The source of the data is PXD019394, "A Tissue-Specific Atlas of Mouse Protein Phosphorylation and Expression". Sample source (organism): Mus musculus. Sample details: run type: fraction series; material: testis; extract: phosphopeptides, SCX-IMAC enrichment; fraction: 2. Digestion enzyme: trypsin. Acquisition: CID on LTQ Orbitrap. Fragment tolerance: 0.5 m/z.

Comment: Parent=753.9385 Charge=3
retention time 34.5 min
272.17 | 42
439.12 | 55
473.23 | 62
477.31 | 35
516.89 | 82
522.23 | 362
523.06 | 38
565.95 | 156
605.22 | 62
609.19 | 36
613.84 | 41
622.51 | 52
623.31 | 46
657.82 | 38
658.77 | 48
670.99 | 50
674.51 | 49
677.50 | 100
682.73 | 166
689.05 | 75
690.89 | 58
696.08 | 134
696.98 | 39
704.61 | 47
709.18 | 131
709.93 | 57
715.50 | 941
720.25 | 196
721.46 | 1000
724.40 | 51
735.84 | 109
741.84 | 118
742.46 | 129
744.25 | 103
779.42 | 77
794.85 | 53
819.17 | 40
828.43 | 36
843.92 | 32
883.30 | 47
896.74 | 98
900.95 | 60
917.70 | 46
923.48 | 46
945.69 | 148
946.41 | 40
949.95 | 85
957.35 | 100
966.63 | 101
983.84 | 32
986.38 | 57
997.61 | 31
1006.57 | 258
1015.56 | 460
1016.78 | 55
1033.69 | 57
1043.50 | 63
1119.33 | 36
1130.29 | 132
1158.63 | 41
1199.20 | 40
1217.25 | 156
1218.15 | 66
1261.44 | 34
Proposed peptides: {"TEMDKS[+79.9663]PFNSPS[+79.9663]PQDS[+79.9663]PR": "95%"}
Formula: C84H133N24O41P3S; Monoisotopic mass: 2258.7994 Da; Share of listed intensity explained: 51%; Bonds covered: 8 of 17; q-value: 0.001; From protein: Nuclear factor 1 C-type (Nfic, P70255); Location: 328-345; Taxon: Mus musculus; Residues the ladder does not order: D4-K5, S6-S10, S12-D15, P17-R18
Peak identities:
mz,ion
272.17,y2
439.12,y3
473.23,y8-H3PO4^2+
516.89,b9-H3PO4^2+ or y9-H3PO4^2+
522.23,y8^2+
565.95,y9^2+ or b9^2+
605.22,b5
657.82,b11^2+
677.50,y16^3+
696.08,y11^2+ or y12-H3PO4^2+
720.25,y17^3+
721.46,precursor-H3PO4^3+
735.84,y12-H2O^2+
828.43,y13^2+
900.95,y15-H3PO4^2+
945.69,b16-H3PO4^2+
949.95,y15^2+
966.63,y16-H3PO4^2+
1015.56,y16^2+
1119.33,b10-H3PO4
1130.29,y9 or b9
1217.25,b10
1218.15,b10 iso1